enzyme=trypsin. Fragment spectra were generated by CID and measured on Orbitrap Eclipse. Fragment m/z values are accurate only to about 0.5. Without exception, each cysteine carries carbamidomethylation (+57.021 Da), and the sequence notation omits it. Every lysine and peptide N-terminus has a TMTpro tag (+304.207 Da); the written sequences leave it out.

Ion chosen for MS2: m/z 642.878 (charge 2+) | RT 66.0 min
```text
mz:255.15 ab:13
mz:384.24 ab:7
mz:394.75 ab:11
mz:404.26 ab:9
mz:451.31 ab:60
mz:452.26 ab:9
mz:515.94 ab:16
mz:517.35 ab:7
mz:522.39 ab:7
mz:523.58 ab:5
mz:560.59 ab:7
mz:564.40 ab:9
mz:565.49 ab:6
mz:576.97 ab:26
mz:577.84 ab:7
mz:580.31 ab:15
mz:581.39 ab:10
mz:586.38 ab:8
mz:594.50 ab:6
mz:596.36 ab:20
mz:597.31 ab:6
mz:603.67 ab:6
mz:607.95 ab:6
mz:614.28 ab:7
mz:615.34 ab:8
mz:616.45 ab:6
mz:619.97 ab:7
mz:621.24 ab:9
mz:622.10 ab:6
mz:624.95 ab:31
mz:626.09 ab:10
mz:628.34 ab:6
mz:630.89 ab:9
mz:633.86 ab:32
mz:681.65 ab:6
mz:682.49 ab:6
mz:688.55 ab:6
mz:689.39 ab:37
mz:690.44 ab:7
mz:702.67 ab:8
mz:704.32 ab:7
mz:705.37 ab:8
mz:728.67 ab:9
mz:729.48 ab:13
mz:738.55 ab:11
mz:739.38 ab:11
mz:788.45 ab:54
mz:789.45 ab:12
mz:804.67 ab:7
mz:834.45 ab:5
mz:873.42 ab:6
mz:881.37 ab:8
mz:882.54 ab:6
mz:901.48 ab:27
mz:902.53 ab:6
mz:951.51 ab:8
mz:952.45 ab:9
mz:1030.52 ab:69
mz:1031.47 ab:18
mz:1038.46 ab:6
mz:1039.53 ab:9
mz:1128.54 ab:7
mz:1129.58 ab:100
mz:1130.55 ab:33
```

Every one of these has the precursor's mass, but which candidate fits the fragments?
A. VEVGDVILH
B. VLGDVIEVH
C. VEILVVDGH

B, i.e. VLGDVIEVH. Matched b and y fragment ions: 6 for A, 11 for B and 3 for C.

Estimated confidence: confident
Fragment matches:
  255.15 y2
  384.24 y3
  404.26 b1
  517.35 b2
  596.36 y5
  597.31 y5 M+1
  633.86 prec-18^2
  689.39 b4
  690.44 b4 M+1
  788.45 b5
  789.45 b5 M+1
  881.37 y8
  901.48 b6
  902.53 b6 M+1
  1030.52 b7
  1031.47 b7 M+1
  1129.58 b8
  1130.55 b8 M+1